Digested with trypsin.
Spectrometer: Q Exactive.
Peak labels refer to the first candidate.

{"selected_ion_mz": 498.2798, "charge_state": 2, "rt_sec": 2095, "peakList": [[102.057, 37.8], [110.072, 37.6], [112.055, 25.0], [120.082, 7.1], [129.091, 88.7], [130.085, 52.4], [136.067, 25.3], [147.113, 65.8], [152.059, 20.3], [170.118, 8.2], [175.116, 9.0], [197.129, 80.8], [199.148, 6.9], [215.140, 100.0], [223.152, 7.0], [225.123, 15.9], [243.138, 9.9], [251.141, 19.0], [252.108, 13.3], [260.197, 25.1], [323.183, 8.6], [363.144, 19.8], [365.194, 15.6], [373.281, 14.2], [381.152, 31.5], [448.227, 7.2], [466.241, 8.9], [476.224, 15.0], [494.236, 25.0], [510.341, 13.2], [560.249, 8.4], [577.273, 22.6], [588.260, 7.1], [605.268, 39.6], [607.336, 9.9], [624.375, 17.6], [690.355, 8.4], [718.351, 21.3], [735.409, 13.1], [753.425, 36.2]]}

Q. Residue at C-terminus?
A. K, lysine.

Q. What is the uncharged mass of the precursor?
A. It comes to 994.545 Da, via (m/z − 1.00728) × 2.

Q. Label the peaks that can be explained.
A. a2+ = 215.140, y1+ = 147.113, y1-NH3+ = 130.085, b5-H2O+ = 605.268, a1+ = 102.057, imm(H) = 110.072, y6+ = 753.425, int. ENH = 381.152, y2+ = 260.197, int. IENH = 494.236, b6-H2O+ = 718.351, int. ENH-H2O = 363.144, y5+ = 624.375, b2-H2O+ = 225.123, int. NHL = 365.194, y3+ = 373.281, int. NH = 252.108, y4+ = 510.341, y6-H2O+ = 735.409, b2+ = 243.138

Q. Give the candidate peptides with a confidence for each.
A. EIENHLLK
Confidence: confident

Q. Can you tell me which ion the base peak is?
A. At m/z 215.140: a2+, corresponding to the first 2 residues (EI), charge 1+, minus CO.

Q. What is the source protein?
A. Sn-2 protein (LOC102584942, M0ZQZ3), residues 139 to 146; the same sequence is also encoded elsewhere (other genes: 1).

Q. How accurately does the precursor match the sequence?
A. The theoretical m/z is 498.2796, which gives an error of +0.3 ppm.